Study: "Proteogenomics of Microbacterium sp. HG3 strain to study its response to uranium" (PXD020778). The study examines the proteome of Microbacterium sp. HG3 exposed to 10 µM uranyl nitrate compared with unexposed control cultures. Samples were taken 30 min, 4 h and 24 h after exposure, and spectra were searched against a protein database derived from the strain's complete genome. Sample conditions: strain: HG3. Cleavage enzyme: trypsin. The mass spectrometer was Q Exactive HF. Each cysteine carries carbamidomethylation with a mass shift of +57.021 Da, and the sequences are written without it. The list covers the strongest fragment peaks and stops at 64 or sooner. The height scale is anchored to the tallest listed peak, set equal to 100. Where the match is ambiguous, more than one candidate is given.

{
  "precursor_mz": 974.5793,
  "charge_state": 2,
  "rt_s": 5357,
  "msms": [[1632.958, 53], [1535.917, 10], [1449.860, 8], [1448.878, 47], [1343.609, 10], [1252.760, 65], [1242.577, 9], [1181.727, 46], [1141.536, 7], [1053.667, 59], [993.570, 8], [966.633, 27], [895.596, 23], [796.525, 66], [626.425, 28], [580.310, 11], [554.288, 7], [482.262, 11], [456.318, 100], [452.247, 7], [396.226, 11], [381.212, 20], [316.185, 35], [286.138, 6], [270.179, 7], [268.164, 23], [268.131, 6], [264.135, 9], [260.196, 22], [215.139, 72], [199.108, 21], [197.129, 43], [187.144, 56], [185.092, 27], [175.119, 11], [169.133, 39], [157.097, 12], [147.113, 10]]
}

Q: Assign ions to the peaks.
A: y1 147.113, y2 260.196, y4 456.318, y6 626.425, y8 796.525, y9 895.596, y10 966.633, y11 1053.667, y12 1181.727, y13 1252.760, y15 1448.878, y16 1535.917, y17 1632.958, b2 215.139, b3 316.185, b2-H2O 197.129, b5-H2O 482.262, a2 187.144, int(VG) 157.097, int(PS) 185.092, int(TP) 199.108, int(TPS-H2O) 268.131, int(PVA) 268.164, int(VGL) 270.179, int(TPS) 286.138, int(PSPV) 381.212, int(PVAQ) 396.226, int(PSPVA) 452.247, int(PSPVAQ) 580.310

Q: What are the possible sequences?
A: TLTPSPVAQSAVGLGLPVIK (confident)

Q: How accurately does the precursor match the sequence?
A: The calculated m/z is 974.5775, so the error is +1.8 ppm.

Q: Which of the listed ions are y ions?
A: y1, y2, y4, y6, y8, y9, y10, y11, y12, y13, y15, y16 and y17.

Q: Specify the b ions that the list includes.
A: b2 and b3.

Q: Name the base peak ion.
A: For m/z 456.318, the assignment is y4: the last 4 residues (PVIK), charge 1+.